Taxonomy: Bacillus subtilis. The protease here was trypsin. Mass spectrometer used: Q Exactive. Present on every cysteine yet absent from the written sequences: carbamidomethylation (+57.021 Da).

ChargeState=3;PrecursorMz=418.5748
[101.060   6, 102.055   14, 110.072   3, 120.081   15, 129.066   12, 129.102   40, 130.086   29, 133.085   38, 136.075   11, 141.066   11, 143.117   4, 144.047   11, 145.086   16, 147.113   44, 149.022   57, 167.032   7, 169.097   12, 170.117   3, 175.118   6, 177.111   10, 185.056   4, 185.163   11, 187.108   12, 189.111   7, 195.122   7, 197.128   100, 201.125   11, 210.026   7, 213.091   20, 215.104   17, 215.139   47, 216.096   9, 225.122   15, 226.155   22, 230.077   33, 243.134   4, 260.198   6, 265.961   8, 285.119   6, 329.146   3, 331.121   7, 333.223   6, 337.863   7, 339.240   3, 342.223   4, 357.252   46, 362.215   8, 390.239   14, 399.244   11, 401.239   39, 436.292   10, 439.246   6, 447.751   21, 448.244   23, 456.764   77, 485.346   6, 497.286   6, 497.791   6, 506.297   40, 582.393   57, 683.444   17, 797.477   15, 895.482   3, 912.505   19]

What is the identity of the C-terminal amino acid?
Residue: lysine (K).

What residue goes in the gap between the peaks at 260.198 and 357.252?
The spacing comes out at 97.054. That corresponds to proline (P), residue mass 97.053.

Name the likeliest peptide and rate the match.
ELVDNTPKPLK, 99%

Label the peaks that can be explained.
147.113 y1 | 260.198 y2 | 357.252 y3 | 485.346 y4 | 582.393 y5 | 683.444 y6 | 342.223 y6(2+) | 797.477 y7 | 399.244 y7(2+) | 912.505 y8 | 456.764 y8(2+) | 506.297 y9(2+) | 337.863 y9(3+) | 243.134 b2 | 129.102 y1-H2O | 130.086 y1-NH3 | 339.240 y3-H2O | 333.223 y6-H2O(2+) | 390.239 y7-H2O(2+) | 895.482 y8-NH3 | 447.751 y8-H2O(2+) | 448.244 y8-NH3(2+) | 497.286 y9-H2O(2+) | 497.791 y9-NH3(2+) | 225.122 b2-H2O | 102.055 a1 | 215.139 a2 | 187.108 int(VD-CO) | 215.104 int(VD) | 216.096 int(NT) | 226.155 int(PK) | 230.077 int(DN) | 329.146 int(VDN) | 436.292 int(PKPL)